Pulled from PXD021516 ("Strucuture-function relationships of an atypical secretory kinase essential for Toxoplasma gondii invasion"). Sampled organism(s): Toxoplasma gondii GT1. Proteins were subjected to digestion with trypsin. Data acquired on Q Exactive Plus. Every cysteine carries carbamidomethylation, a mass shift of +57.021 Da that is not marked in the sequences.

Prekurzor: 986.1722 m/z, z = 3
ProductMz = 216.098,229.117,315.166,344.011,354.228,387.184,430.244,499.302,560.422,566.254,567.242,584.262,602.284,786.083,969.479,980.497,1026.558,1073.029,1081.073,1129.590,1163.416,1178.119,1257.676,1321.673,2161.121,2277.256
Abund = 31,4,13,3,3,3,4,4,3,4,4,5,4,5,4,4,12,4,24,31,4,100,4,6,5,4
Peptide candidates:
- SQVEGTPPPPALQEGEGKQPEASLVGPTR: 90%
Mods: none; Formula: C127H206N36O45; Monoisotopic mass: 2955.4938 Da; Precursor mass error: +0.3 ppm; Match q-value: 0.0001; Protein match: Putative ARF1-directed GTPase-activating protein (TGGT1_225310, A0A125YW26); Protein positions: 128-156; Residues whose order the peaks leave open: S1-Q2, E4-T6, P9-Q19, P20-V25, G26-R29
Annotation: {"b2": 216.10, "VE internal": 229.12, "b3": 315.17, "y4": 430.24, "b6-H2O": 584.26, "b6": 602.28, "p-NH3^3+": 980.50, "y10": 1026.56, "y21^2+": 1081.07, "y22^2+": 1129.59, "y23^2+": 1178.12, "y26^2+": 1321.67, "y21": 2161.12}